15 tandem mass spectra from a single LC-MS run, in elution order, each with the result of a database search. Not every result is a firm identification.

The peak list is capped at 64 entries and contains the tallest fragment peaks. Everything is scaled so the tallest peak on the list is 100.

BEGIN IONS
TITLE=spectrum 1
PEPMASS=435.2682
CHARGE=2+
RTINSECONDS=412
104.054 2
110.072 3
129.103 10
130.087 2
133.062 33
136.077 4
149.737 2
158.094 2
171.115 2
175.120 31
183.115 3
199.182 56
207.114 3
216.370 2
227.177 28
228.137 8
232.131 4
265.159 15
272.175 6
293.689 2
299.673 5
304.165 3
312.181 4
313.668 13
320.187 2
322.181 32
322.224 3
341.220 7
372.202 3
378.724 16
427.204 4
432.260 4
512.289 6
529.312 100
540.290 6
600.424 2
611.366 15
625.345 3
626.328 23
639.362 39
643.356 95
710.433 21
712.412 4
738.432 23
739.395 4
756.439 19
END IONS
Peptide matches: {"LLNPKER": "secure"}
Molecular formula: C38H68N12O11
Calculated mass: 868.5131 Da
Share of listed intensity explained: 72%
Bond coverage: 6 of 6
Precursor neutral mass: 868.522 Da
Order not shown by the fragments: none
Peaks accounted for: 158.094: y1-NH3; 175.120: y1; 199.182: a2; 227.177: b2; 228.137: int LN; 265.159: y4²⁺; 304.165: y2; 313.668: y5-NH3²⁺; 322.181: y5²⁺; 341.220: b3; 378.724: y6²⁺; 432.260: y3; 512.289: y4-NH3; 529.312: y4; 625.345: y5-H2O; 626.328: y5-NH3; 643.356: y5; 738.432: y6-H2O; 756.439: y6

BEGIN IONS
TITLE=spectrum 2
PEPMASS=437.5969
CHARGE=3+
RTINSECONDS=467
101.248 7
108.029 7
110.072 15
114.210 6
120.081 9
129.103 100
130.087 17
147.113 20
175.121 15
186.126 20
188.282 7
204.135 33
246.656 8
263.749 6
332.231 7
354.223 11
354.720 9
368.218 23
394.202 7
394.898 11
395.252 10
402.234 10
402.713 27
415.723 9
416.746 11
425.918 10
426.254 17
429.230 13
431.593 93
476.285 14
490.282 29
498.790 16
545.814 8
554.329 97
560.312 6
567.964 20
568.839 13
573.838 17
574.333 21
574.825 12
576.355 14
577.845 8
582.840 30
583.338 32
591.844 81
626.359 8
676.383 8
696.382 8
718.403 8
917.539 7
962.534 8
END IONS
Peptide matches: {"RVRPPEPFKGK": "probable"}
Molecular formula: C60H99N19O14
Calculated mass: 1309.7619 Da
Share of listed intensity explained: 62%
Bond coverage: 6 of 10
Precursor neutral mass: 1309.769 Da
Order not shown by the fragments: V2-E6
Peaks accounted for: 120.081: b2-NH3²⁺; 129.103: y1-H2O; 130.087: y1-NH3; 147.113: y1; 186.126: y2-H2O; 204.135: y2; 246.656: b4-NH3²⁺; 332.231: y3; 368.218: b6²⁺; 395.252: b3-NH3; 416.746: b7²⁺; 431.593: precursor-H2O³⁺; 490.282: b8²⁺; 545.814: b9-NH3²⁺; 554.329: b9²⁺; 568.839: y10-H2O²⁺; 573.838: b10-H2O²⁺; 576.355: y5; 577.845: y10²⁺; 582.840: b10²⁺; 583.338: b10²⁺ 13C; 696.382: int PPEPFK; 718.403: b6-NH3; 962.534: b8-NH3

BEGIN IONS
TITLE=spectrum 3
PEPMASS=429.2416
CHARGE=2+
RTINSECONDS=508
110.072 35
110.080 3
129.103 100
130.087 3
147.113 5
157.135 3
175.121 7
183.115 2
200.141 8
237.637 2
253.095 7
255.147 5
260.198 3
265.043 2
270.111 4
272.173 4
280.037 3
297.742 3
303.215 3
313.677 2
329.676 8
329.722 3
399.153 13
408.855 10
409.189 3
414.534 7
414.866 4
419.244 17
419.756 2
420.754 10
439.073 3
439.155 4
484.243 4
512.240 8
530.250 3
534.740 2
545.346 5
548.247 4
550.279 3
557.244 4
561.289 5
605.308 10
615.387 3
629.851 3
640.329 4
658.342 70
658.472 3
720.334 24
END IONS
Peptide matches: not identified
Precursor neutral mass: 856.469 Da

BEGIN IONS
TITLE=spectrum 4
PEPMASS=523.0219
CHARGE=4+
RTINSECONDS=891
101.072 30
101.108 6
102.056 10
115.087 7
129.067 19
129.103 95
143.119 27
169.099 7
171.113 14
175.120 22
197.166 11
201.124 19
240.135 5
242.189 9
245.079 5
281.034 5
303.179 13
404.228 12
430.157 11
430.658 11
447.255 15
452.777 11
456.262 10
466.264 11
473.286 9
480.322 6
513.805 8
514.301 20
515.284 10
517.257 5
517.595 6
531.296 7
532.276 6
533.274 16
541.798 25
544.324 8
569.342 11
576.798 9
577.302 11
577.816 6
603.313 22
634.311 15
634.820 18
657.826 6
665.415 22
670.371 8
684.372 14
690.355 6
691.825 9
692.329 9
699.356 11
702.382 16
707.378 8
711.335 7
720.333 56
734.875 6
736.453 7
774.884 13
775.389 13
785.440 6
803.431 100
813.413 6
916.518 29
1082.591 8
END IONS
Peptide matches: {"RLDALDEQDEPAAPPRPAK": "probable"}
Molecular formula: C89H145N27O31
Calculated mass: 2088.0600 Da
Share of listed intensity explained: 25%
Bond coverage: 7 of 18
Precursor neutral mass: 2088.058 Da
Order not shown by the fragments: R1-A4, Q8-E10, P11-A12, P14-K19
Peaks accounted for: 101.072: Q immonium; 101.108: K immonium; 102.056: E immonium; 129.103: y1-H2O; 201.124: y2-NH3; 452.777: y9²⁺; 456.262: b4; 569.342: b5; 665.415: y6; 684.372: b6; 736.453: y7; 813.413: b7
Apparently also in the isolation window: KITVAELDR (2+, m/z 522.81): 175.120: y1; 242.189: b2; 532.276: y4; 603.313: y5; 702.382: y6; 803.431: y7; 916.518: y8

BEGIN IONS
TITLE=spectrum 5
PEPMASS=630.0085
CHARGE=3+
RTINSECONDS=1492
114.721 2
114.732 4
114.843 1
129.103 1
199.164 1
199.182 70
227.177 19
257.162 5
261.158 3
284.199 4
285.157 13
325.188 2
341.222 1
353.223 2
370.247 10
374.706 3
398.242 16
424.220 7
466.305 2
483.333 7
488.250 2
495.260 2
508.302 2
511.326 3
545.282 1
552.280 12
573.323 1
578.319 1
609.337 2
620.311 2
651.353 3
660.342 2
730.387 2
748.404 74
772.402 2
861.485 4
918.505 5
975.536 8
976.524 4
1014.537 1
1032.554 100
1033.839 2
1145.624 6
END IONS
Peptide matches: unidentified
Precursor neutral mass: 1887.004 Da
Part of the spectrum fits: IIGGGLPVGAYGGK (2+, m/z 629.87): 227.177: b2; 284.199: b3; 398.242: b5; 424.220: y4; 511.326: b6; 552.280: y6; 748.404: y8; 861.485: y9; 918.505: y10; 1032.554: y12; 1145.624: y13

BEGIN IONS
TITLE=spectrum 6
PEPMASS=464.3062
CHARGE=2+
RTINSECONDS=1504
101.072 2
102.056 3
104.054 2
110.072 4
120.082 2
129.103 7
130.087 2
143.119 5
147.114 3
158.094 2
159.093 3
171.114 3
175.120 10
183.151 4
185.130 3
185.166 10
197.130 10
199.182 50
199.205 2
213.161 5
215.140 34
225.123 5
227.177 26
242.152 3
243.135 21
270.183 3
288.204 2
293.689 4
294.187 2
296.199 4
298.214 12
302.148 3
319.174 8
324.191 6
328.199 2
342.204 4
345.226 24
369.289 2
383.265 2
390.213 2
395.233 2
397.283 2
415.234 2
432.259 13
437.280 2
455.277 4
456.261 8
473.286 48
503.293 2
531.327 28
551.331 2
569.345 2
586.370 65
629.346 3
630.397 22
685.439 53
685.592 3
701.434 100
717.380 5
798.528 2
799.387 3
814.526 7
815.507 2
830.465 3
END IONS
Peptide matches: {"LIAVVLGSR": "secure"}
Molecular formula: C42H78N12O11
Calculated mass: 926.5913 Da
Share of listed intensity explained: 47%
Bond coverage: 7 of 8
Precursor neutral mass: 926.598 Da
Order not shown by the fragments: G7-S8
Peaks accounted for: 143.119: int AV-CO; 158.094: y1-NH3; 171.114: int AV; 175.120: y1; 185.130: int IA; 185.166: int VL-CO; 199.182: a2; 213.161: int VL; 227.177: b2; 270.183: int AVV; 298.214: b3; 302.148: y3-NH3; 319.174: y3; 369.289: a4; 383.265: int IAVV; 397.283: b4; 415.234: y4-NH3; 432.259: y4; 531.327: y5; 630.397: y6; 701.434: y7; 814.526: y8
Apparently also in the isolation window: ELVIQGLR (2+, m/z 464.29): 243.135: b2; 288.204: y2; 342.204: b3; 345.226: y3; 473.286: y4; 586.370: y5; 685.439: y6; 798.528: y7

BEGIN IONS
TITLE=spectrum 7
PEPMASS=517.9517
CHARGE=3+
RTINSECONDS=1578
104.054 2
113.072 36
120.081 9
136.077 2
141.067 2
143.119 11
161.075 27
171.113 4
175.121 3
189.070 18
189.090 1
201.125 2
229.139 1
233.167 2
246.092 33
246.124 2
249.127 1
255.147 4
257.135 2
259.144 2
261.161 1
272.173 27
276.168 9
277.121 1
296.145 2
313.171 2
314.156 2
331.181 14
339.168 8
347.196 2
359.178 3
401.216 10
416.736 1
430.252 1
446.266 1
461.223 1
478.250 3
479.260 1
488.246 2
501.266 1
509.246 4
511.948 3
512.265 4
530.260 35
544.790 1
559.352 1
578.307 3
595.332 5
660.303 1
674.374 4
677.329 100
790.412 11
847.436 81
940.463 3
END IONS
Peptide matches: {"QVRPNPWDIVAEK": "favoured"}
Precursor neutral mass: 1550.833 Da
Peaks accounted for: 347.196: y3; 446.266: y4; 479.260: y8²⁺; 488.246: b8-H2O²⁺; 511.948: precursor-H2O³⁺; 544.790: b9-H2O²⁺; 559.352: y5; 578.307: b5-NH3; 595.332: b5; 674.374: y6
Apparently also in the isolation window: GMGLFEEPR (2+, m/z 518.25): 175.121: y1; 189.070: b2; 246.092: b3; 272.173: y2; 359.178: b4; 401.216: y3; 530.260: y4; 677.329: y5; 790.412: y6; 847.436: y7

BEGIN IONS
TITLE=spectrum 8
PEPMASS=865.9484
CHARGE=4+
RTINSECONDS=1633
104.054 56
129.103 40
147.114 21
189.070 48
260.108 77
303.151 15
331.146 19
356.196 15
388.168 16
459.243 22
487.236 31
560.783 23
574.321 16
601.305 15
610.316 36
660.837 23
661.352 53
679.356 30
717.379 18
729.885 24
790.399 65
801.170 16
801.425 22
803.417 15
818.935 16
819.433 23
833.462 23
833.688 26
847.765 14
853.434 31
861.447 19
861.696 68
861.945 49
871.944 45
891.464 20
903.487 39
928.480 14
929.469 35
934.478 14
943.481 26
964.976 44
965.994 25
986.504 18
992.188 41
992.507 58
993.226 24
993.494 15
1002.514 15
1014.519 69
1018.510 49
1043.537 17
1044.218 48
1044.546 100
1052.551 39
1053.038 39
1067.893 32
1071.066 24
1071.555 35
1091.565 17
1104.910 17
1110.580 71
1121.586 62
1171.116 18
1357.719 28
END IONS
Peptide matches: no confident match
Precursor neutral mass: 3459.764 Da

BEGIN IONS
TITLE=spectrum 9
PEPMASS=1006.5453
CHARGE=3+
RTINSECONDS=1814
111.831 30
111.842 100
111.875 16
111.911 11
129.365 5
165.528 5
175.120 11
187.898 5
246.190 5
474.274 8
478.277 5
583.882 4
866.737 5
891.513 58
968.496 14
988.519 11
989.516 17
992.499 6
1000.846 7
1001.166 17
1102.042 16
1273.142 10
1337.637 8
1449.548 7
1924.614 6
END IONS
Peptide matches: not identified
Precursor neutral mass: 3016.614 Da

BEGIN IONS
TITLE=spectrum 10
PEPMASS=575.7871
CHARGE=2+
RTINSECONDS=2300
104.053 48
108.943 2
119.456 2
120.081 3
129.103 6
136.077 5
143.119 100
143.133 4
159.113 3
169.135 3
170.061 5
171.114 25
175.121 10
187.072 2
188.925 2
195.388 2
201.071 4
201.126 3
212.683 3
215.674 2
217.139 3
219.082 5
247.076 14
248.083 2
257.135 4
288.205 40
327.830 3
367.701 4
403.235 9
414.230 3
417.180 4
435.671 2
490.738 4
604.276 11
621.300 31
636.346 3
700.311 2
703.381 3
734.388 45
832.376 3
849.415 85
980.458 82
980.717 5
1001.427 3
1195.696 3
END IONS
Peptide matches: none found
Precursor neutral mass: 1149.560 Da

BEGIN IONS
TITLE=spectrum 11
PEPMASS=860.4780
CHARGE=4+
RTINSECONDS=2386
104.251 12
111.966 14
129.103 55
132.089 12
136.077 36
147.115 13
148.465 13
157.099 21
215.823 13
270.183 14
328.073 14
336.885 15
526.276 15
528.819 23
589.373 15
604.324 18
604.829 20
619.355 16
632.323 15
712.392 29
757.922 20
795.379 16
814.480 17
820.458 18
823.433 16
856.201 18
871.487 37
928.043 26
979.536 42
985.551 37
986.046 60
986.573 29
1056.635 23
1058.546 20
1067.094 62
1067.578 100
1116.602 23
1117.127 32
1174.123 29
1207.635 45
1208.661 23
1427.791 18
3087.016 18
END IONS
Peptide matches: no confident match
Precursor neutral mass: 3437.883 Da

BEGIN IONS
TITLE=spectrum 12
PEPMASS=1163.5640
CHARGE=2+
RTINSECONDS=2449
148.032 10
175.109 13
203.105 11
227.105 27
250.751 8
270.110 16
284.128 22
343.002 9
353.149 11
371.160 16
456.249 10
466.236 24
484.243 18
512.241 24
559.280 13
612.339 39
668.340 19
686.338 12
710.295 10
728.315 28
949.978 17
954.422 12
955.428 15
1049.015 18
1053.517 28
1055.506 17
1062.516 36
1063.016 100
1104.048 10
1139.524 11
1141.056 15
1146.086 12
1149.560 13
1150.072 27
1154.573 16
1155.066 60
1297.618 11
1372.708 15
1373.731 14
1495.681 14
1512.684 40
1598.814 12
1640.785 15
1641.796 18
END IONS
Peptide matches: {"DPARFSFAHGGKDGHPYPVDR": "outside chance"}
Precursor neutral mass: 2325.113 Da
Peaks accounted for: 284.128: b3; 1049.015: y19-NH3²⁺; 1055.506: y9; 1154.573: precursor-H2O²⁺; 1155.066: precursor-NH3²⁺; 1297.618: y12

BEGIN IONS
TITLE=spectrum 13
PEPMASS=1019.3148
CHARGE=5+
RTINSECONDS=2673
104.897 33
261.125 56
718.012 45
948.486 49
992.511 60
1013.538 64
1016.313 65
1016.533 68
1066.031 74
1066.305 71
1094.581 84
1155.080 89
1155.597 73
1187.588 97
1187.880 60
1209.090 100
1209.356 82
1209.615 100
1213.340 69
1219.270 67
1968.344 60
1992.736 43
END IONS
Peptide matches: none found
Precursor neutral mass: 5091.538 Da

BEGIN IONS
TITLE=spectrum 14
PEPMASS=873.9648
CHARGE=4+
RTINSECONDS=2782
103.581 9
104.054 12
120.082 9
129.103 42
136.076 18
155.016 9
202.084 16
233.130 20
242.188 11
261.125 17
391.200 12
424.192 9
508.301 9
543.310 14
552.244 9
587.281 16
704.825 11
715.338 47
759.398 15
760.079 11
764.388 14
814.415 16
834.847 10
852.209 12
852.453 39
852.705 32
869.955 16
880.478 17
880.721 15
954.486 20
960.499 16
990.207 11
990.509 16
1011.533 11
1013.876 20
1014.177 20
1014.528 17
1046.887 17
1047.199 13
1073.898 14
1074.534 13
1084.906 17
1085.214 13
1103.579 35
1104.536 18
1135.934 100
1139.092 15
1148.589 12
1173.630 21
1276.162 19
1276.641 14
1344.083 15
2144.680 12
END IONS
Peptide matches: {"LKASLEAMVAAMAGQLALVRDHAAEADAQAAAAEK": "uncertain"}
Precursor neutral mass: 3491.830 Da
Peaks accounted for: 104.054: M immonium; 129.103: y1-H2O; 242.188: b2; 543.310: b11²⁺; 759.398: y8; 954.486: y19²⁺; 1074.534: y11; 1103.579: y22²⁺; 1139.092: b22²⁺

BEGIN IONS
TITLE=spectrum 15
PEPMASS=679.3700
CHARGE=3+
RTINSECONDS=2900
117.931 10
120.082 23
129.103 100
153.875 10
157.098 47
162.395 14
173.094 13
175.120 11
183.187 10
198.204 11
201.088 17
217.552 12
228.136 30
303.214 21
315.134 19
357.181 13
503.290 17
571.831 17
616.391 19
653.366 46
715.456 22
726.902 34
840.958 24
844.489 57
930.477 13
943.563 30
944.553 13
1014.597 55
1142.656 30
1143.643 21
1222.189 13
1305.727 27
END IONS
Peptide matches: no peptide assigned
Precursor neutral mass: 2035.088 Da

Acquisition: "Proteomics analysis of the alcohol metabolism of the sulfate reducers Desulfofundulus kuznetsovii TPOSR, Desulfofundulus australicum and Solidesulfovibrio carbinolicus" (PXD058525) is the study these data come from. Sample details: material: cells; genotype: wild type; treatment: electron donor: ethanol; dose: 20 mM; medium: sulfate basal medium with cobalt and vitamin B12; time: mid-exponential phase. The proteins were cleaved with trypsin. Setup: Orbitrap Exploris 480, HCD.